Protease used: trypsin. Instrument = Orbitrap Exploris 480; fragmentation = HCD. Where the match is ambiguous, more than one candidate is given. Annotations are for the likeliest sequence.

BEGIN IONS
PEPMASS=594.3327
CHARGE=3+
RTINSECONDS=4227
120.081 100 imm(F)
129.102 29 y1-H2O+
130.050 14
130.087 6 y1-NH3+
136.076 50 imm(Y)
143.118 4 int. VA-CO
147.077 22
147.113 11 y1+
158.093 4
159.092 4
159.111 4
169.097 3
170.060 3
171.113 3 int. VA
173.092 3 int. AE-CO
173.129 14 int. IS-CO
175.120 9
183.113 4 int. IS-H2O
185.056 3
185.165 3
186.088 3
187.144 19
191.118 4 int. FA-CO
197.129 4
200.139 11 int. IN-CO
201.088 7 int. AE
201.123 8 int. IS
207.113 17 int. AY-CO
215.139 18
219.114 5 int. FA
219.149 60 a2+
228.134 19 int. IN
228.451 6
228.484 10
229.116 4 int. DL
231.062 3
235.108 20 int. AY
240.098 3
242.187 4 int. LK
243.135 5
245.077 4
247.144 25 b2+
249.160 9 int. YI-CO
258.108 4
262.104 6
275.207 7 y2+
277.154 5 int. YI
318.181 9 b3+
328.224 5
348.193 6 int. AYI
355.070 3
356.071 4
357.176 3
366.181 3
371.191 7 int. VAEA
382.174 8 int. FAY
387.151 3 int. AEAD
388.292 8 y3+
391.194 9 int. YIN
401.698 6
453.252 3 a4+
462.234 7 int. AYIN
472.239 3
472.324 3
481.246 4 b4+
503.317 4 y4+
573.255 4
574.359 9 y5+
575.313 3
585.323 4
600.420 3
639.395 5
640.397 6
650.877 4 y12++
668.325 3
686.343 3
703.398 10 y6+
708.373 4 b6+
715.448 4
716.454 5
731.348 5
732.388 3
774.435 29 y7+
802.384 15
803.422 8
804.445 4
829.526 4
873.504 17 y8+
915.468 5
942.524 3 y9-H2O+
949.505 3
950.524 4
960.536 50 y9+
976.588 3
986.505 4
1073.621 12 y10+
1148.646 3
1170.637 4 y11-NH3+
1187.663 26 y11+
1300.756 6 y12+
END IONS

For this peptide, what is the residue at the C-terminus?
Lysine, symbol K.

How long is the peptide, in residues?
Number of residues: 16.

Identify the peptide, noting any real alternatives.
- VFAYINISVAEADLKK, confident

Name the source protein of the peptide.
Nucleolar protein 8 (NOL8, Q76FK4), residues 52 to 67.

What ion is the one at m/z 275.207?
The signal at m/z 275.207 corresponds to y2+, namely the last 2 residues (KK), charge 1+.

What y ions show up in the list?
y1, y2, y3, y4, y5, y6, y7, y8, y9, y10, y11 and y12.